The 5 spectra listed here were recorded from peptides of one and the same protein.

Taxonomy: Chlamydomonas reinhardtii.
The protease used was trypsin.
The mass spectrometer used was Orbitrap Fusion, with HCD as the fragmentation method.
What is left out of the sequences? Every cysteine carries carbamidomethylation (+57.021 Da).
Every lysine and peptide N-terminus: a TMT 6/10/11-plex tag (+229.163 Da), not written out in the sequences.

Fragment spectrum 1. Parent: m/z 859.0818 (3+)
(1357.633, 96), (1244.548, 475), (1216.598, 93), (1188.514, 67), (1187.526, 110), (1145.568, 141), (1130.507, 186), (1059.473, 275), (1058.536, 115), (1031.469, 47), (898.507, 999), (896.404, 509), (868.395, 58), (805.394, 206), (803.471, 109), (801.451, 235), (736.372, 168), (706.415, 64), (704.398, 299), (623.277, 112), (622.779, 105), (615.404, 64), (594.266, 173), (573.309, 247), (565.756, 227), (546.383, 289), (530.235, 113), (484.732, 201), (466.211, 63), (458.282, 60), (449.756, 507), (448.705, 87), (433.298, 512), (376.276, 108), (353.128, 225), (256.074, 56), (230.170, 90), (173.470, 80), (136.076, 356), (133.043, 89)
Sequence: EVDYCYAGGLASCPPCLGK, 0.99
Peak labels: 433.298 (y2) | 896.404 (b5) | 1244.548 (b9) | 136.076 (Imm-Y) | 546.383 (y3) | 1059.473 (b6) | 573.309 (b3) | 1130.507 (b7) | 736.372 (b4) | 1187.526 (b8) | 803.471 (y5) | 376.276 (y1) | 1357.633 (b10) | 230.170 (cleaved tag) | 133.043 (Imm-C(cam)) | 706.415 (y4) | 458.282 (b2) | 1031.469 (a6)

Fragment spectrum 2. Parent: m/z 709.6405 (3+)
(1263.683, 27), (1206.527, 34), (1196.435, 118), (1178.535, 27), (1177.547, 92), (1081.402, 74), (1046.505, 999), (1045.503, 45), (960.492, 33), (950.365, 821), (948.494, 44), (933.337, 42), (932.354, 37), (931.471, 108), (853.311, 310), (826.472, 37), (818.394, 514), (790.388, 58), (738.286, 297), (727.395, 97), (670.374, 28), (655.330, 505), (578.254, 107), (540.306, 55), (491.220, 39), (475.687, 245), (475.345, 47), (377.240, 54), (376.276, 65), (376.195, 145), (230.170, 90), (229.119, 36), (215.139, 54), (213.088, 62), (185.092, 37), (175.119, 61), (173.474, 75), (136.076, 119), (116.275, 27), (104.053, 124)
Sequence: FYDYLDMPDCSDSNR, 0.99
Peak labels: 1046.505 (b6) | 950.365 (y8) | 818.394 (b4) | 655.330 (b3) | 853.311 (y7) | 738.286 (y6) | 475.687 (y8++) | 376.195 (y3) | 104.053 (Imm-M) | 136.076 (Imm-Y) | 1196.435 (y10) | 931.471 (b5) | 578.254 (y5) | 1177.547 (b7) | 230.170 (cleaved tag) | 1081.402 (y9) | 213.088 (PD internal) | 175.119 (y1) | 540.306 (b2) | 377.240 (b1) | 933.337 (y8-NH3) | 491.220 (y4) | 185.092 (PD-CO internal) | 932.354 (y8-H2O) | 229.119 (LD internal)

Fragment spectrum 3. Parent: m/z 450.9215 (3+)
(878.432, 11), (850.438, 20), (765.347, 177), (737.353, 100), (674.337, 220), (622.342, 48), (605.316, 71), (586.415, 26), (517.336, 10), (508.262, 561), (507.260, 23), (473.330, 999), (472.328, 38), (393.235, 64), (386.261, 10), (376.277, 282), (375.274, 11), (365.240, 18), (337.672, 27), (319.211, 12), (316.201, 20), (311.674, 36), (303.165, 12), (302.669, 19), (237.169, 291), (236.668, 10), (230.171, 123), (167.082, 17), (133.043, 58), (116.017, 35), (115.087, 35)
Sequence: YDPCLPK, 0.99
Peak labels: 473.330 (y2) | 508.262 (b2) | 237.169 (y2++) | 376.277 (y1) | 765.347 (b4) | 230.171 (cleaved tag) | 737.353 (a4) | 605.316 (b3) | 393.235 (b1) | 133.043 (Imm-C(cam)) | 586.415 (y3) | 850.438 (a5) | 365.240 (a1) | 878.432 (b5)

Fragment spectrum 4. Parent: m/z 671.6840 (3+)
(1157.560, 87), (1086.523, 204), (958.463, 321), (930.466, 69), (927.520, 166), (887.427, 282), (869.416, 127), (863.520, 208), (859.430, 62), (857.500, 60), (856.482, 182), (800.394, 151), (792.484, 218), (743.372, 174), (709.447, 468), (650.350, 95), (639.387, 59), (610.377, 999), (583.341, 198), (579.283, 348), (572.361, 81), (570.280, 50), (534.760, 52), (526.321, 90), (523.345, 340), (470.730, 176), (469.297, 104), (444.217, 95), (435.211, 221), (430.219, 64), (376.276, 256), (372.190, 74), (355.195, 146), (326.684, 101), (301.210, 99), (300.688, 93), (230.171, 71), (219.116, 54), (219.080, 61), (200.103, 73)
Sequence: APAGGCGSAQAM(+15.99)VSFK, 0.99
Peak labels: 610.377 (y3) | 709.447 (y4) | 523.345 (y2) | 958.463 (b9) | 887.427 (b8) | 376.276 (y1) | 792.484 (y5-CH4SO) | 863.520 (y6-CH4SO) | 1086.523 (b10) | 583.341 (b5) | 856.482 (y5) | 743.372 (b6) | 927.520 (y6) | 800.394 (b7) | 869.416 (b8-H2O) | 469.297 (b3) | 301.210 (b1) | 650.350 (precursor-CH4SO+++) | 526.321 (b4) | 1157.560 (b11) | 200.103 (AQ internal) | 230.171 (cleaved tag) | 930.466 (a9) | 859.430 (a8) | 219.080 (AM(+15.99) internal)

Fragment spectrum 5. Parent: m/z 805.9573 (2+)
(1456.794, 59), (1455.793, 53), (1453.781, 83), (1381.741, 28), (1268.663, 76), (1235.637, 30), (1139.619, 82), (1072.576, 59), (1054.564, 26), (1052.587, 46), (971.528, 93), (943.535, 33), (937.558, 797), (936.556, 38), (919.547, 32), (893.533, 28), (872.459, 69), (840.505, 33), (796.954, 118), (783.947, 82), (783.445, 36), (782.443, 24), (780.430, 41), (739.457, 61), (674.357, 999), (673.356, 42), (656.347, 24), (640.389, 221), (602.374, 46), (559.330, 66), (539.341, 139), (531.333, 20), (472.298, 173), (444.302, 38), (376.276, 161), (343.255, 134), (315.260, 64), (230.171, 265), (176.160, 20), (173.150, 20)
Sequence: LESDPTVTYK, 0.99
Peak labels: 674.357 (b4) | 937.558 (y6) | 230.171 (cleaved tag) | 640.389 (y3) | 472.298 (b2) | 376.276 (y1) | 539.341 (y2) | 343.255 (b1) | 796.954 (precursor-H2O++) | 971.528 (b7) | 1139.619 (y8) | 1268.663 (y9) | 872.459 (b6) | 559.330 (b3) | 315.260 (a1) | 739.457 (y4) | 1072.576 (b8) | 1052.587 (y7) | 444.302 (a2) | 840.505 (y5) | 943.535 (a7) | 919.547 (y6-H2O) | 1235.637 (b9) | 1054.564 (b8-H2O) | 656.347 (b4-H2O) | 531.333 (a3)

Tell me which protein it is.
Uncharacterized protein (CHLRE_07g321400v5, A0A2K3DJ22).